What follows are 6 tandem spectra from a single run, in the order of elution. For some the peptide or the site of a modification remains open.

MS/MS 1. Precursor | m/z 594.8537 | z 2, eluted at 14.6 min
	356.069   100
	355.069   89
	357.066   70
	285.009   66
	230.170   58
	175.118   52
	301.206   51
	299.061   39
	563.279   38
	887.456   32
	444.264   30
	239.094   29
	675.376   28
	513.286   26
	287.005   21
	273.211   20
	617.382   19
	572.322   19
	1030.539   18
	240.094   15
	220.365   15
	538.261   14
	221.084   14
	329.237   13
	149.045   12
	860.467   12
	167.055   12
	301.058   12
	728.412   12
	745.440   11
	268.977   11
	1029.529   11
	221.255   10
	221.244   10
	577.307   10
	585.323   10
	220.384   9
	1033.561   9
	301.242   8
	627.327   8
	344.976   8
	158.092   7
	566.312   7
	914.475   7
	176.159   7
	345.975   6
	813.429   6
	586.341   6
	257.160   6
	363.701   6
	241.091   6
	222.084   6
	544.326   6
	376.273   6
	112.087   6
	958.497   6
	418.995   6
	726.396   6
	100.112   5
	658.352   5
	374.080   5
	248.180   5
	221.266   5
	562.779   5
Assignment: [+229.1629]-VN[+0.9840]QPSGK[+229.1629]
Confidence: 0.45
Could also be: none in contention
Precursor neutral mass: 1187.693 Da
Identified fragments:
	356.069   100 <n/a>
	355.069   89 <n/a>
	357.066   70 <n/a>
	285.009   66 <n/a>
	230.170   58 <whole tag>
	175.118   52 <n/a>
	301.206   51 <n/a>
	299.061   39 <n/a>
	563.279   38 <n/a>
	887.456   32 <n/a>
	444.264   30 <b2+>
	239.094   29 <n/a>
	675.376   28 <n/a>
	513.286   26 <n/a>
	287.005   21 <n/a>
	273.211   20 <n/a>
	617.382   19 <y4+>
	572.322   19 <b3+>
	1030.539   18 <n/a>
	240.094   15 <n/a>
	220.365   15 <n/a>
	538.261   14 <n/a>
	221.084   14 <n/a>
	329.237   13 <b1+>
	149.045   12 <n/a>
	860.467   12 <y6+>
	167.055   12 <n/a>
	301.058   12 <n/a>
	728.412   12 <y5-NH3+>
	745.440   11 <y5+>
	268.977   11 <n/a>
	1029.529   11 <n/a>
	221.255   10 <n/a>
	221.244   10 <n/a>
	577.307   10 <n/a>
	585.323   10 <n/a>
	220.384   9 <n/a>
	1033.561   9 <n/a>
	301.242   8 <a1+>
	627.327   8 <n/a>
	344.976   8 <n/a>
	158.092   7 <n/a>
	566.312   7 <n/a>
	914.475   7 <n/a>
	176.159   7 <n/a>
	345.975   6 <n/a>
	813.429   6 <b6+>
	586.341   6 <parent-NH3++>
	257.160   6 <n/a>
	363.701   6 <n/a>
	241.091   6 <n/a>
	222.084   6 <n/a>
	544.326   6 <a3+>
	376.273   6 <y1+>
	112.087   6 <n/a>
	958.497   6 <n/a>
	418.995   6 <n/a>
	726.396   6 <n/a>
	100.112   5 <n/a>
	658.352   5 <n/a>
	374.080   5 <n/a>
	248.180   5 <n/a>
	221.266   5 <n/a>
	562.779   5 <n/a>

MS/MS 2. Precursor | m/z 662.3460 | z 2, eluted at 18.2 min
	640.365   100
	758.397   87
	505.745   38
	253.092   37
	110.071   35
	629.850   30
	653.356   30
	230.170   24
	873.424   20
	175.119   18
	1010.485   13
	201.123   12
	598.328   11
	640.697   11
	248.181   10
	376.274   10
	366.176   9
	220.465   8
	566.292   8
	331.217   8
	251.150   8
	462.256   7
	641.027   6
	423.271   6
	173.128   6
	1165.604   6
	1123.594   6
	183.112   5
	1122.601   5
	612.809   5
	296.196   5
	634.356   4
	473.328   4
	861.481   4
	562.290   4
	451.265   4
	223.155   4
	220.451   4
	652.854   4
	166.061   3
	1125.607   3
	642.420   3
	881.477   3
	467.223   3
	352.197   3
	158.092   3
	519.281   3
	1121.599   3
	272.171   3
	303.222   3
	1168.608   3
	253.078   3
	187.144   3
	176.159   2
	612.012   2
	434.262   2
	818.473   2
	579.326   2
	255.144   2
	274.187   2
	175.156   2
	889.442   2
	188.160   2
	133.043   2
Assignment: VTIHDPC[+57.0215]NIVR
Confidence: 0.99
Could also be: none in contention
Matched intensity: 42%
Cleavages seen: 7 of 10
Precursor neutral mass: 1322.677 Da
Identified fragments:
	640.365   100 <n/a>
	758.397   87 <y6+>
	505.745   38 <y8++>
	253.092   37 <n/a>
	110.071   35 <H immonium>
	629.850   30 <n/a>
	653.356   30 <n/a>
	230.170   24 <n/a>
	873.424   20 <y7+>
	175.119   18 <y1+>
	1010.485   13 <y8+>
	201.123   12 <b2+>
	598.328   11 <n/a>
	640.697   11 <n/a>
	248.181   10 <n/a>
	376.274   10 <n/a>
	366.176   9 <internal IHD>
	220.465   8 <n/a>
	566.292   8 <b5+>
	331.217   8 <n/a>
	251.150   8 <n/a>
	462.256   7 <n/a>
	641.027   6 <n/a>
	423.271   6 <a4+>
	173.128   6 <a2+>
	1165.604   6 <n/a>
	1123.594   6 <n/a>
	183.112   5 <b2-H2O+>
	1122.601   5 <n/a>
	612.809   5 <y10++>
	296.196   5 <b3-H2O+>
	634.356   4 <n/a>
	473.328   4 <n/a>
	861.481   4 <n/a>
	562.290   4 <y9++>
	451.265   4 <b4+>
	223.155   4 <n/a>
	220.451   4 <n/a>
	652.854   4 <n/a>
	166.061   3 <n/a>
	1125.607   3 <n/a>
	642.420   3 <n/a>
	881.477   3 <n/a>
	467.223   3 <internal TIHD>
	352.197   3 <internal TIH>
	158.092   3 <y1-NH3+>
	519.281   3 <n/a>
	1121.599   3 <n/a>
	272.171   3 <n/a>
	303.222   3 <n/a>
	1168.608   3 <n/a>
	253.078   3 <n/a>
	187.144   3 <n/a>
	176.159   2 <n/a>
	612.012   2 <n/a>
	434.262   2 <n/a>
	818.473   2 <n/a>
	579.326   2 <n/a>
	255.144   2 <n/a>
	274.187   2 <y2+>
	175.156   2 <n/a>
	889.442   2 <n/a>
	188.160   2 <n/a>
	133.043   2 <C(cam) immonium>

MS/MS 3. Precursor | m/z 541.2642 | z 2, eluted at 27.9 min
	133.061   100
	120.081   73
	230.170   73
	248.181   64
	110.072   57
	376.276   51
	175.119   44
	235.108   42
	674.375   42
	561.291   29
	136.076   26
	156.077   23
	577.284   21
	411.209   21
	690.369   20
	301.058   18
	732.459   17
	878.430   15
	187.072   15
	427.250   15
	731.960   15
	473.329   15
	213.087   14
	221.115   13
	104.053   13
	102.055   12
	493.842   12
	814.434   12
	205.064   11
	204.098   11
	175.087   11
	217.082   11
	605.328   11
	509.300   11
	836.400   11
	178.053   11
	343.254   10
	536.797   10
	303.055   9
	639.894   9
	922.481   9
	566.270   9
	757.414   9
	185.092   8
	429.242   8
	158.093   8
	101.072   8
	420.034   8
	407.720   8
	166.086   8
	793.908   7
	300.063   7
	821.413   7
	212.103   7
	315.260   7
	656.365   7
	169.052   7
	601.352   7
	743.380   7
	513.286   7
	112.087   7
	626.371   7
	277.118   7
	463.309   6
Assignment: [+229.1629]-MAEIM[+15.9949]GAN
Confidence: 0.90
Could also be: [+229.1629]-M[+15.9949]AEIMGAN (0.05)
The peaks do not settle the modification site.
Matched intensity: 29%
Cleavages seen: 5 of 7
Precursor neutral mass: 1080.514 Da
Identified fragments (top candidate):
	133.061   100 <y1+>
	120.081   73 <n/a>
	230.170   73 <whole tag>
	248.181   64 <n/a>
	110.072   57 <n/a>
	376.276   51 <n/a>
	175.119   44 <n/a>
	235.108   42 <n/a>
	674.375   42 <b4+>
	561.291   29 <b3+>
	136.076   26 <n/a>
	156.077   23 <n/a>
	577.284   21 <n/a>
	411.209   21 <n/a>
	690.369   20 <n/a>
	301.058   18 <n/a>
	732.459   17 <n/a>
	878.430   15 <b6+>
	187.072   15 <y2-NH3+>
	427.250   15 <n/a>
	731.960   15 <n/a>
	473.329   15 <n/a>
	213.087   14 <n/a>
	221.115   13 <n/a>
	104.053   13 <M immonium>
	102.055   12 <E immonium>
	493.842   12 <n/a>
	814.434   12 <b6-CH4SO+>
	205.064   11 <n/a>
	204.098   11 <y2+>
	175.087   11 <n/a>
	217.082   11 <n/a>
	605.328   11 <n/a>
	509.300   11 <n/a>
	836.400   11 <n/a>
	178.053   11 <n/a>
	343.254   10 <n/a>
	536.797   10 <n/a>
	303.055   9 <n/a>
	639.894   9 <n/a>
	922.481   9 <n/a>
	566.270   9 <n/a>
	757.414   9 <b5-CH4SO+>
	185.092   8 <n/a>
	429.242   8 <n/a>
	158.093   8 <n/a>
	101.072   8 <n/a>
	420.034   8 <n/a>
	407.720   8 <n/a>
	166.086   8 <n/a>
	793.908   7 <n/a>
	300.063   7 <n/a>
	821.413   7 <b5+>
	212.103   7 <n/a>
	315.260   7 <n/a>
	656.365   7 <b4-H2O+>
	169.052   7 <n/a>
	601.352   7 <n/a>
	743.380   7 <n/a>
	513.286   7 <n/a>
	112.087   7 <n/a>
	626.371   7 <n/a>
	277.118   7 <n/a>
	463.309   6 <n/a>

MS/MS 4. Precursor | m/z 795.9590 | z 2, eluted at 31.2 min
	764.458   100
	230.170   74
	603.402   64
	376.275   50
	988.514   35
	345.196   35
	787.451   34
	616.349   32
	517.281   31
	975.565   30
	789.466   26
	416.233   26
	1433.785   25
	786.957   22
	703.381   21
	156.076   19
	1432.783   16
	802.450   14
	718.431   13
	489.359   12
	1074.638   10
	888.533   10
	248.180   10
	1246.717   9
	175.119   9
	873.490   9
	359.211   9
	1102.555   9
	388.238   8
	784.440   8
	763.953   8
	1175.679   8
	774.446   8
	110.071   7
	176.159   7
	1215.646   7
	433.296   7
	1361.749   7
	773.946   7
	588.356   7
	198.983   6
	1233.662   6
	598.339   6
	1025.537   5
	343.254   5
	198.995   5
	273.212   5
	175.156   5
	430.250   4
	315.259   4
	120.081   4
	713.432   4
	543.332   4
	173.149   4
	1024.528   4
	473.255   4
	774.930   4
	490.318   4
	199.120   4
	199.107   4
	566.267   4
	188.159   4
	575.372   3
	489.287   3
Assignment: [+229.1629]-DATVSVAN[+0.9840]NLK[+229.1629]
Confidence: 0.99
Could also be: none in contention
Matched intensity: 65%
Cleavages seen: 10 of 10
Precursor neutral mass: 1589.903 Da
Identified fragments:
	764.458   100 <n/a>
	230.170   74 <whole tag>
	603.402   64 <y3+>
	376.275   50 <y1+>
	988.514   35 <b8+>
	345.196   35 <b1+>
	787.451   34 <parent-NH3++>
	616.349   32 <b4+>
	517.281   31 <b3+>
	975.565   30 <y7+>
	789.466   26 <y5+>
	416.233   26 <b2+>
	1433.785   25 <n/a>
	786.957   22 <parent-H2O++>
	703.381   21 <b5+>
	156.076   19 <n/a>
	1432.783   16 <n/a>
	802.450   14 <b6+>
	718.431   13 <y4+>
	489.359   12 <y2+>
	1074.638   10 <y8+>
	888.533   10 <y6+>
	248.180   10 <n/a>
	1246.717   9 <y10+>
	175.119   9 <n/a>
	873.490   9 <b7+>
	359.211   9 <n/a>
	1102.555   9 <b9+>
	388.238   8 <a2+>
	784.440   8 <b6-H2O+>
	763.953   8 <n/a>
	1175.679   8 <y9+>
	774.446   8 <n/a>
	110.071   7 <n/a>
	176.159   7 <n/a>
	1215.646   7 <b10+>
	433.296   7 <n/a>
	1361.749   7 <n/a>
	773.946   7 <n/a>
	588.356   7 <a4+>
	198.983   6 <n/a>
	1233.662   6 <n/a>
	598.339   6 <b4-H2O+>
	1025.537   5 <n/a>
	343.254   5 <n/a>
	198.995   5 <n/a>
	273.212   5 <n/a>
	175.156   5 <n/a>
	430.250   4 <n/a>
	315.259   4 <n/a>
	120.081   4 <n/a>
	713.432   4 <n/a>
	543.332   4 <n/a>
	173.149   4 <n/a>
	1024.528   4 <n/a>
	473.255   4 <n/a>
	774.930   4 <n/a>
	490.318   4 <n/a>
	199.120   4 <n/a>
	199.107   4 <n/a>
	566.267   4 <n/a>
	188.159   4 <n/a>
	575.372   3 <n/a>
	489.287   3 <a3+>

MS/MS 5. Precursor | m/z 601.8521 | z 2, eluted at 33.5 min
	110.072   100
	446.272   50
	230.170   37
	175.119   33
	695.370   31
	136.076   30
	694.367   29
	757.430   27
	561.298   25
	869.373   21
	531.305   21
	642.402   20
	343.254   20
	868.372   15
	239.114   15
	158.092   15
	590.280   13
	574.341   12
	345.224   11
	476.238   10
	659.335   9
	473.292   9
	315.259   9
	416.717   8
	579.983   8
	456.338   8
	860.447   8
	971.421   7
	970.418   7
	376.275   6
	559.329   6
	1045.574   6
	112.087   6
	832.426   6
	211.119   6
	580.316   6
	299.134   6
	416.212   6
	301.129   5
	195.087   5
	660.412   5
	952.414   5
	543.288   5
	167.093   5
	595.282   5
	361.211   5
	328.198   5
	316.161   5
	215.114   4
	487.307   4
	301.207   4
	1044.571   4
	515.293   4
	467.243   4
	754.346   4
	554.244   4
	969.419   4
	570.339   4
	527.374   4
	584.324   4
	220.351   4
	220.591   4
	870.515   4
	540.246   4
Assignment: [+229.1629]-IIADN[+0.9840]LTGR
Confidence: 0.99
Could also be: none in contention
Matched intensity: 36%
Cleavages seen: 7 of 8
Precursor neutral mass: 1201.690 Da
Identified fragments:
	110.072   100 <n/a>
	446.272   50 <y4+>
	230.170   37 <whole tag>
	175.119   33 <y1+>
	695.370   31 <n/a>
	136.076   30 <n/a>
	694.367   29 <n/a>
	757.430   27 <b5+>
	561.298   25 <y5+>
	869.373   21 <n/a>
	531.305   21 <n/a>
	642.402   20 <b4+>
	343.254   20 <b1+>
	868.372   15 <n/a>
	239.114   15 <n/a>
	158.092   15 <y1-NH3+>
	590.280   13 <n/a>
	574.341   12 <n/a>
	345.224   11 <n/a>
	476.238   10 <n/a>
	659.335   9 <n/a>
	473.292   9 <n/a>
	315.259   9 <a1+>
	416.717   8 <n/a>
	579.983   8 <n/a>
	456.338   8 <b2+>
	860.447   8 <y8+>
	971.421   7 <n/a>
	970.418   7 <n/a>
	376.275   6 <n/a>
	559.329   6 <n/a>
	1045.574   6 <n/a>
	112.087   6 <R-NH3 immonium>
	832.426   6 <n/a>
	211.119   6 <n/a>
	580.316   6 <n/a>
	299.134   6 <n/a>
	416.212   6 <n/a>
	301.129   5 <n/a>
	195.087   5 <n/a>
	660.412   5 <n/a>
	952.414   5 <n/a>
	543.288   5 <y5-H2O+>
	167.093   5 <n/a>
	595.282   5 <n/a>
	361.211   5 <n/a>
	328.198   5 <n/a>
	316.161   5 <y3-NH3+>
	215.114   4 <y2-NH3+>
	487.307   4 <n/a>
	301.207   4 <n/a>
	1044.571   4 <n/a>
	515.293   4 <n/a>
	467.243   4 <n/a>
	754.346   4 <n/a>
	554.244   4 <n/a>
	969.419   4 <n/a>
	570.339   4 <n/a>
	527.374   4 <b3+>
	584.324   4 <n/a>
	220.351   4 <n/a>
	220.591   4 <n/a>
	870.515   4 <b6+>
	540.246   4 <n/a>

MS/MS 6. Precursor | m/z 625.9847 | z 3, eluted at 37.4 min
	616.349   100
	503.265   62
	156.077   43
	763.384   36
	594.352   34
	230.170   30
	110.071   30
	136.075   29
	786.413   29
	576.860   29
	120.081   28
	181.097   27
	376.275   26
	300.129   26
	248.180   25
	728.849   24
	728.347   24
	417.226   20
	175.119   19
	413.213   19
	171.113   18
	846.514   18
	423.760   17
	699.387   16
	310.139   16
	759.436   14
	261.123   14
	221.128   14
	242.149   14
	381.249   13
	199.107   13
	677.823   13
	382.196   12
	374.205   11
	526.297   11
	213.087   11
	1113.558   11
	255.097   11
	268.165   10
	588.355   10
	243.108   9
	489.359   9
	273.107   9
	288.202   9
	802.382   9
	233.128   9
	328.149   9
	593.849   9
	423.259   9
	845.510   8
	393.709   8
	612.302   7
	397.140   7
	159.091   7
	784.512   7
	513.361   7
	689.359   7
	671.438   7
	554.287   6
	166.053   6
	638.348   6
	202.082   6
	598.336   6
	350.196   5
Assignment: [+229.1629]-GSEIM[+15.9949]PTEPYLLGSH
Confidence: 0.99
Could also be: none in contention
Matched intensity: 47%
Cleavages seen: 10 of 14
Precursor neutral mass: 1874.932 Da
Identified fragments:
	616.349   100 <b4+>
	503.265   62 <b3+>
	156.077   43 <y1+>
	763.384   36 <b5+>
	594.352   34 <n/a>
	230.170   30 <whole tag>
	110.071   30 <H immonium>
	136.075   29 <Y immonium>
	786.413   29 <y7+>
	576.860   29 <n/a>
	120.081   28 <n/a>
	181.097   27 <n/a>
	376.275   26 <n/a>
	300.129   26 <y3+>
	248.180   25 <n/a>
	728.849   24 <n/a>
	728.347   24 <n/a>
	417.226   20 <n/a>
	175.119   19 <n/a>
	413.213   19 <y4+>
	171.113   18 <n/a>
	846.514   18 <n/a>
	423.760   17 <n/a>
	699.387   16 <b5-CH4SO+>
	310.139   16 <internal PTE-H2O>
	759.436   14 <n/a>
	261.123   14 <n/a>
	221.128   14 <n/a>
	242.149   14 <n/a>
	381.249   13 <n/a>
	199.107   13 <n/a>
	677.823   13 <n/a>
	382.196   12 <n/a>
	374.205   11 <internal PYL>
	526.297   11 <y5+>
	213.087   11 <n/a>
	1113.558   11 <y10+>
	255.097   11 <n/a>
	268.165   10 <n/a>
	588.355   10 <a4+>
	243.108   9 <y2+>
	489.359   9 <n/a>
	273.107   9 <n/a>
	288.202   9 <n/a>
	802.382   9 <n/a>
	233.128   9 <n/a>
	328.149   9 <internal PTE>
	593.849   9 <n/a>
	423.259   9 <n/a>
	845.510   8 <n/a>
	393.709   8 <y7++>
	612.302   7 <n/a>
	397.140   7 <n/a>
	159.091   7 <n/a>
	784.512   7 <n/a>
	513.361   7 <n/a>
	689.359   7 <y6+>
	671.438   7 <n/a>
	554.287   6 <n/a>
	166.053   6 <n/a>
	638.348   6 <n/a>
	202.082   6 <n/a>
	598.336   6 <b4-H2O+>
	350.196   5 <n/a>

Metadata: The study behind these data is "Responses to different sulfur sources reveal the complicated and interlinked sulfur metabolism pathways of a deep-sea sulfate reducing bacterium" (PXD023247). Species of origin: Oceanidesulfovibrio marinus. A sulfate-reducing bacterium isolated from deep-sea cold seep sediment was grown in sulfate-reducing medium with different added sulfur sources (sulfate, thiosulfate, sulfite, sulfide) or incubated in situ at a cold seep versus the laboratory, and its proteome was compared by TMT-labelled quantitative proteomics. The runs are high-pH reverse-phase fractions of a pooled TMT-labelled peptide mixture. Experimental condition: run type: fraction series; strain: CS1; material: cells. The protease used was trypsin. Run on Q Exactive Plus, fragmented with HCD.